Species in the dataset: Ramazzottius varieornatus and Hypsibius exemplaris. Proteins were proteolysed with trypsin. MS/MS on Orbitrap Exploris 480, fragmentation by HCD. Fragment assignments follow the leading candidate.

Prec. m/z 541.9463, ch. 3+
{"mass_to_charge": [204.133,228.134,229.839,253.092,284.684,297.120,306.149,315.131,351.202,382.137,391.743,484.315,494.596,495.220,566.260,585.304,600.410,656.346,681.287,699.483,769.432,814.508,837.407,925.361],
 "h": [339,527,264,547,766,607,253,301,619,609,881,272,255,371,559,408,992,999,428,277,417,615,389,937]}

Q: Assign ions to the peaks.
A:
- VQ internal, 228.134
- b2, 253.092
- b3, 382.137
- y4-NH3, 484.315
- b4, 495.220
- b5, 566.260
- y5, 600.410
- b6, 681.287
- y6, 699.483
- y7, 814.508
- b8, 925.361

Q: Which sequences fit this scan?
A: {"DHELADEDVVQIIK": 0.99}